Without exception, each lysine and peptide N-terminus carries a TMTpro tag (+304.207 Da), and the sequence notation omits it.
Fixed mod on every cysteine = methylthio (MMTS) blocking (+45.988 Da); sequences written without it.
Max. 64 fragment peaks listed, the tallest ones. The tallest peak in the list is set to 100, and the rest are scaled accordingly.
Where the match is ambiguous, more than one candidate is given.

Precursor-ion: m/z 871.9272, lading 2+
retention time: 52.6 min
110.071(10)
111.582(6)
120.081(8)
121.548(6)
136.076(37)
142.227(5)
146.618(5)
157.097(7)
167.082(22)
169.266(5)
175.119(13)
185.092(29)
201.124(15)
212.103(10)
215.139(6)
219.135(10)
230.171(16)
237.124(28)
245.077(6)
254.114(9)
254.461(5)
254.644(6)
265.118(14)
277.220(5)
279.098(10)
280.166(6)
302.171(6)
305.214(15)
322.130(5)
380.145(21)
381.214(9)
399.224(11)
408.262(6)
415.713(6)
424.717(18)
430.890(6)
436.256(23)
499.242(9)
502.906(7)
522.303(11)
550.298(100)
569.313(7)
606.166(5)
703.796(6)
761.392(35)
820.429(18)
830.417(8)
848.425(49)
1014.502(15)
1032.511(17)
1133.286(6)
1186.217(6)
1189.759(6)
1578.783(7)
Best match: MNPNSPSITYDIS
Confidence in the match: 0.99
Explained intensity: 71%; Protein match: Enhancer of rudimentary homolog (ERH, P84090); Position in protein: 43-55; Protein's organism: Homo sapiens; Residues the ladder does not order: P3-N4, P6-S7, I8-D11, I12-S13
Fragment annotation: 550.298 (b2), 848.425 (b5), 136.076 (imm(Y)), 761.392 (b4), 185.092 (int. SP), 237.124 (int. TY-CO), 436.256 (b1), 167.082 (int. SP-H2O), 380.145 (int. TYD), 820.429 (a5), 1032.511 (b7), 1014.502 (b7-H2O), 201.124 (y2-H2O), 305.214 (intact tag), 265.118 (int. TY), 399.224 (int. PSIT), 522.303 (a2), 212.103 (int. NP), 219.135 (y2), 279.098 (int. YD), 830.417 (b5-H2O), 157.097 (int. SP-CO), 302.171 (int. SIT), 215.139 (int. IT), 408.262 (a1)

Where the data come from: The origin of the sample is Homo sapiens. Recorded for this sample: strain: LNCaP; material: nuclear lysate. The digesting enzyme was trypsin. Peptides were fragmented with HCD and the spectra were recorded on Orbitrap Exploris 480.